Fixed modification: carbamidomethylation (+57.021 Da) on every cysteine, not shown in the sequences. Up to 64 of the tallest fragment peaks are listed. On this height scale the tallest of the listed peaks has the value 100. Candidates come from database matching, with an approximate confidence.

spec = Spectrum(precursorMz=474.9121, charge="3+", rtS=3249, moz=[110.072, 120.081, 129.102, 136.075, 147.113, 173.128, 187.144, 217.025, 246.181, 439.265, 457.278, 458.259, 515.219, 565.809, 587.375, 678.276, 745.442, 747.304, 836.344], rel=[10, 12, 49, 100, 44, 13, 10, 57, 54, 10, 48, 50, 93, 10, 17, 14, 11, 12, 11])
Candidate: RNEDYSALLDVK (confidence 90%)
Elemental formula: C61H99N17O22 | Error: -0.4 ppm | Taxon: Streptococcus mutans | Measured neutral mass: 1421.714 Da
Ion assignments: y1 (147.113); y2 (246.181); y5 (587.375); y7 (745.442); b4 (515.219); b5 (678.276); b7 (836.344); y1-18 (129.102); b6-18 (747.304); imm. Y (136.075)

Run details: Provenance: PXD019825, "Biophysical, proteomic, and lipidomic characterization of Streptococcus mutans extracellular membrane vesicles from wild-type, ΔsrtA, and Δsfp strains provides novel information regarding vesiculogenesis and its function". Derived from Streptococcus mutans serotype C. Sample conditions: material: cytoplasmic membrane; medium: Terleckyj defined medium; genotype: srtA deletion. Cleaved with trypsin. These spectra were measured on Q Exactive HF.